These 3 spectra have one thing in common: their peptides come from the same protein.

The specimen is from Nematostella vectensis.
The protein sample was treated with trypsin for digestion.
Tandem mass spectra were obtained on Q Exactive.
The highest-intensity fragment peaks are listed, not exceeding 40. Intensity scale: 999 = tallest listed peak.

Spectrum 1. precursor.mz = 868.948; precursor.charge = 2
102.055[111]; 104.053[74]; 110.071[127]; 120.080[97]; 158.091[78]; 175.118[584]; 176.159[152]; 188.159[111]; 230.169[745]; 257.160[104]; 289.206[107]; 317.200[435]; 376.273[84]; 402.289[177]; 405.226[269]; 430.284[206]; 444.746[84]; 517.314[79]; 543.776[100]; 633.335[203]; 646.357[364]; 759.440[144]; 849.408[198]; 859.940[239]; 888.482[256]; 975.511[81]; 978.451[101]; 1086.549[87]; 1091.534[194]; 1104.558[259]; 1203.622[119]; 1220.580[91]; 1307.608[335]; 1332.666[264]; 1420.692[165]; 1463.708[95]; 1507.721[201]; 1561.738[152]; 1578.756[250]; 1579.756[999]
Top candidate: [TMT6plex]-SISELESEVEMVR
Confidence: confident
What each peak is:
102.055[111] E immonium; 104.053[74] M immonium; 110.071[127] none; 120.080[97] none; 158.091[78] y1-NH3; 175.118[584] y1; 176.159[152] none; 188.159[111] none; 230.169[745] cleaved tag; 257.160[104] y2-NH3; 289.206[107] a1; 317.200[435] b1; 376.273[84] none; 402.289[177] a2; 405.226[269] y3; 430.284[206] b2; 444.746[84] none; 517.314[79] b3; 543.776[100] none; 633.335[203] y5; 646.357[364] b4; 759.440[144] b5; 849.408[198] y7; 859.940[239] p-H2O²⁺; 888.482[256] b6; 975.511[81] b7; 978.451[101] y8; 1086.549[87] b8-H2O; 1091.534[194] y9; 1104.558[259] b8; 1203.622[119] b9; 1220.580[91] y10; 1307.608[335] y11; 1332.666[264] b10; 1420.692[165] y12; 1463.708[95] b11; 1507.721[201] none; 1561.738[152] none; 1578.756[250] none; 1579.756[999] none

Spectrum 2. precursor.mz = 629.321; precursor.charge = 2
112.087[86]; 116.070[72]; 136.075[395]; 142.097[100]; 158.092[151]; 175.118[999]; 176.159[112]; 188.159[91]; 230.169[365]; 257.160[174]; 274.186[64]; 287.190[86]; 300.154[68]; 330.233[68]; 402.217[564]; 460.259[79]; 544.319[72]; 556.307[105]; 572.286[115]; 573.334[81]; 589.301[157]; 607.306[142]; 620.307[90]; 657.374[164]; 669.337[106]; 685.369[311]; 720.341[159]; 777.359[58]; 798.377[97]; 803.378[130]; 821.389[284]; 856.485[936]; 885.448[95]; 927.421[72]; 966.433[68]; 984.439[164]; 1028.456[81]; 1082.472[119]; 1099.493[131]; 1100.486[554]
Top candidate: [TMT6plex]-TEEMTYVR
Confidence: confident
What each peak is:
112.087[86] R-NH3 immonium; 116.070[72] none; 136.075[395] Y immonium; 142.097[100] none; 158.092[151] y1-NH3; 175.118[999] y1; 176.159[112] none; 188.159[91] none; 230.169[365] cleaved tag; 257.160[174] y2-NH3; 274.186[64] y2; 287.190[86] none; 300.154[68] none; 330.233[68] none; 402.217[564] none; 460.259[79] b2; 544.319[72] none; 556.307[105] none; 572.286[115] none; 573.334[81] none; 589.301[157] b3; 607.306[142] none; 620.307[90] p-H2O²⁺; 657.374[164] none; 669.337[106] y5; 685.369[311] none; 720.341[159] b4; 777.359[58] none; 798.377[97] y6; 803.378[130] b5-H2O; 821.389[284] b5; 856.485[936] none; 885.448[95] none; 927.421[72] y7; 966.433[68] b6-H2O; 984.439[164] none; 1028.456[81] none; 1082.472[119] none; 1099.493[131] none; 1100.486[554] none

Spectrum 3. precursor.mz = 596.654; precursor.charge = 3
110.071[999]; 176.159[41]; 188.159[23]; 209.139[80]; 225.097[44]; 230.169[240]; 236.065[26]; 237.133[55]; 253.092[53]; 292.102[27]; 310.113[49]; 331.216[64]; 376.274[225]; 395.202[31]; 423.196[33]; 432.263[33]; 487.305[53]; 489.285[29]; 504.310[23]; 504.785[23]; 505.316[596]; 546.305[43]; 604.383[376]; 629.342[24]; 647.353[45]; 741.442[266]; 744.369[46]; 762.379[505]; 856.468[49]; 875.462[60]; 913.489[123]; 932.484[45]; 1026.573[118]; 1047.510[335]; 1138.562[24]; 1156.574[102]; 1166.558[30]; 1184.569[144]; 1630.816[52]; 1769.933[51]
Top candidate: [TMT6plex]-TTGGTDIGDHVEK[TMT6plex]
Confidence: confident
What each peak is:
110.071[999] H immonium; 176.159[41] none; 188.159[23] none; 209.139[80] HV-CO internal; 225.097[44] DH-CO internal; 230.169[240] cleaved tag; 236.065[26] none; 237.133[55] HV internal; 253.092[53] DH internal; 292.102[27] none; 310.113[49] GDH internal; 331.216[64] b1; 376.274[225] y1; 395.202[31] none; 423.196[33] IGDH internal; 432.263[33] b2; 487.305[53] y2-H2O; 489.285[29] b3; 504.310[23] none; 504.785[23] y7-H2O²⁺; 505.316[596] y2; 546.305[43] b4; 604.383[376] y3; 629.342[24] b5-H2O; 647.353[45] b5; 741.442[266] y4; 744.369[46] b6-H2O; 762.379[505] b6; 856.468[49] y5; 875.462[60] b7; 913.489[123] y6; 932.484[45] b8; 1026.573[118] y7; 1047.510[335] b9; 1138.562[24] none; 1156.574[102] a10; 1166.558[30] b10-H2O; 1184.569[144] b10; 1630.816[52] none; 1769.933[51] none

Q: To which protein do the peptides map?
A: Actin interacting protein 3-like C-terminal domain-containing protein (NEMVEDRAFT_v1g240865, A7RUX7).

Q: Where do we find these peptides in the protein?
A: TTGGTDIGDHVEK (79-91), TEEMTYVR (618-625), SISELESEVEMVR (633-645).

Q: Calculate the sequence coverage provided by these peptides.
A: Coverage = 34/771 residues = 4%.